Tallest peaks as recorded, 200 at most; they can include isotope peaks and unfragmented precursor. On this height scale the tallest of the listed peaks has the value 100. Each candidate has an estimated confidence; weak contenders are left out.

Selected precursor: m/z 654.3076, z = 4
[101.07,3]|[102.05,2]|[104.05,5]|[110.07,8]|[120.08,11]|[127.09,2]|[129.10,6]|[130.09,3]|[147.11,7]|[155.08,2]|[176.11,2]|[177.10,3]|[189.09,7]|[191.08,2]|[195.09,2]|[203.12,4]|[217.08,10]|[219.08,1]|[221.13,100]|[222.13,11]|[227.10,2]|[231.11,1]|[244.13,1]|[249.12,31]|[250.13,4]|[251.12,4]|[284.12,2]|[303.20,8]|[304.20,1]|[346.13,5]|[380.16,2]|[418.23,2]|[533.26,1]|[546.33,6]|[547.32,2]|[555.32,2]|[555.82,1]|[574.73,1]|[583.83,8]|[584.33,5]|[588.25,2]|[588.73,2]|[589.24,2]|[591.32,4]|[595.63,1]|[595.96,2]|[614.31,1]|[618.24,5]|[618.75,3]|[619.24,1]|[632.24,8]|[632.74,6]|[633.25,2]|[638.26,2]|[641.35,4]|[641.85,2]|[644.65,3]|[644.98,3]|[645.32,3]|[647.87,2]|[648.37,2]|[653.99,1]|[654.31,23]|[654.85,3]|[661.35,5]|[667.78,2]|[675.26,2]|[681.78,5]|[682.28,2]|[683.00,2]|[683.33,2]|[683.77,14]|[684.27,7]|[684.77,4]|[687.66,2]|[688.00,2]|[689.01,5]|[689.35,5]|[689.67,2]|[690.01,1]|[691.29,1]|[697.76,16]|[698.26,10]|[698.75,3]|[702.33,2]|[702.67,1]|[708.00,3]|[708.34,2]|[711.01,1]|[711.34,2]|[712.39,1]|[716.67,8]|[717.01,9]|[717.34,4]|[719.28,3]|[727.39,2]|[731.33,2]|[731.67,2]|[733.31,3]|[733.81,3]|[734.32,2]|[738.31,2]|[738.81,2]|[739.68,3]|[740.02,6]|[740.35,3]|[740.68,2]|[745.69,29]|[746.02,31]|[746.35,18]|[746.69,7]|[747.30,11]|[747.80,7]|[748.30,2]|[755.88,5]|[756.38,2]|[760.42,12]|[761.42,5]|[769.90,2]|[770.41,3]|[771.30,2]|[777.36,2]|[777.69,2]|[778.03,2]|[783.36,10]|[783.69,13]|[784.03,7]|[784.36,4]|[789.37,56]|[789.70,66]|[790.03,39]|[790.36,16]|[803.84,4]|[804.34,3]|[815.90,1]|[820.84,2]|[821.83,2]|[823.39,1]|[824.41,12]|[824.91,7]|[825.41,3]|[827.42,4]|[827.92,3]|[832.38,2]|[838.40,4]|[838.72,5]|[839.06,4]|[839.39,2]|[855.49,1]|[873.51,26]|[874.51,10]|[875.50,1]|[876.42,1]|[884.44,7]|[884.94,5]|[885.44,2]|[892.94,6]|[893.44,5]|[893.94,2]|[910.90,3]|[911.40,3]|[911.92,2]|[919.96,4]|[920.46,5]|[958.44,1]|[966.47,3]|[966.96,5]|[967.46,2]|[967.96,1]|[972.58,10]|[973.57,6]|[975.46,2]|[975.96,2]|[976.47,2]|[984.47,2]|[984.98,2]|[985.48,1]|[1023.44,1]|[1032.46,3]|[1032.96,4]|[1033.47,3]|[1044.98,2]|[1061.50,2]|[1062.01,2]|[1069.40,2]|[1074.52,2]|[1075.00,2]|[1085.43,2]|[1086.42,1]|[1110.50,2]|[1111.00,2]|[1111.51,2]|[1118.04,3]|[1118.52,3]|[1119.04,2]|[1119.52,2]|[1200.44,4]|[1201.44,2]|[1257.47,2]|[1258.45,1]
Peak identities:
- imm. E, 102.05
- imm. H, 110.07
- imm. F, 120.08
- y1-H2O, 129.10
- y1-NH3, 130.09
- y1, 147.11
- a2, 189.09
- b2, 217.08
- b3, 346.13
- y10++, 591.32
- y11++, 647.87
- y11++ isotope, 648.37
- y18+++, 689.01
- y19+++, 708.00
- y12++, 712.39
- y13++, 769.90
- y13++ isotope, 770.41
- y14++, 827.42
- y14++ isotope, 827.92
- y15++, 884.44
- y15++ isotope, 884.94
- y15++ 2nd isotope, 885.44
- y16++, 919.96
- y16++ isotope, 920.46
- y17-H2O++, 975.46
- y17-H2O++ isotope, 975.96
- y17-H2O++ 2nd isotope, 976.47
- y17++, 984.47
- y17++ isotope, 984.98
- y17++ 2nd isotope, 985.48
- y19++, 1061.50
- y19++ isotope, 1062.01
Call: SEEFGPEANDDELYEHHKVVAAK [fairly high]
Elemental formula: C114H168N30O41
Calculated monoisotopic mass: 2613.1983 Da
Mass error: +1.1 ppm
Source protein: Pseudouridine synthase (Celly_0563, F0RAK5)
Protein positions: 2-24
Protein's organism: Cellulophaga lytica

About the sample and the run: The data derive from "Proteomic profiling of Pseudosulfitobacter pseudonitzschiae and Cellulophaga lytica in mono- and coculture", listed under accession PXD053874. The study covers Cellulophaga lytica and Pseudosulfitobacter pseudonitzschiae. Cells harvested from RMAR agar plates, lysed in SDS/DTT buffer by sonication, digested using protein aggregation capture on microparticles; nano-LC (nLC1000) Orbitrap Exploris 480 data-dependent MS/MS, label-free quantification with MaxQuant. The sample: material: cells from agar colonies; medium: RMAR agar (1.2% agar). Protease for the digest: trypsin. The spectra come from Orbitrap Exploris 480, and fragmentation was by HCD.